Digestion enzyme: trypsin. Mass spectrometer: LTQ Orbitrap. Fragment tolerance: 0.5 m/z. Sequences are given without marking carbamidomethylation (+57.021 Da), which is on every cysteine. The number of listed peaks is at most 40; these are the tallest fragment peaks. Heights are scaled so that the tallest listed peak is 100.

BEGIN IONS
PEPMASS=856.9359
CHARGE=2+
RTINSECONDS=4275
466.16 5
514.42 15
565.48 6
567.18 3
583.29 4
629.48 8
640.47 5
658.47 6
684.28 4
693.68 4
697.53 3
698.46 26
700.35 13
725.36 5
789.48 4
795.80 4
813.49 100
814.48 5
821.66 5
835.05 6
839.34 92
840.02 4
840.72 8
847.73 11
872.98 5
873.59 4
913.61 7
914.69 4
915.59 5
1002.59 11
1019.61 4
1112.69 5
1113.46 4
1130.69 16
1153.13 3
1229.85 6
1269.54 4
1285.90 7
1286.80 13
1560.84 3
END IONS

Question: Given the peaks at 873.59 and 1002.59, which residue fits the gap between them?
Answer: Observed difference: 129.00. Matching residue: glutamate (E). Residue mass: 129.04.

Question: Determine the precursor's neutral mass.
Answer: Result 1711.857 Da; calc: (m/z − 1.00728) × 2.

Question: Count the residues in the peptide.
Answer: Length: 15 residues.

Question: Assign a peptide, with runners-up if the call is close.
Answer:
#1 EALLGVQEDVDEYVK[Label:13C(6)], probability 99%

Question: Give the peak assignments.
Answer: 565.48 = b6-H2O, 583.29 = b6, 693.68 = b7-H2O, 700.35 = y12++, 840.72 = b8, 847.73 = p-H2O++, 873.59 = y7, 1002.59 = y8, 1112.69 = y9-H2O, 1130.69 = y9, 1229.85 = y10, 1286.80 = y11, 1560.84 = b14

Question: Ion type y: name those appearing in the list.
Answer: y7, y8, y9, y10, y11 and y12.

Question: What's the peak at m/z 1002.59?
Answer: The m/z 1002.59 peak is y8, meaning the last 8 residues (EDVDEYVK), charge 1+.

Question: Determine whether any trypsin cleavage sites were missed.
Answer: No site was missed.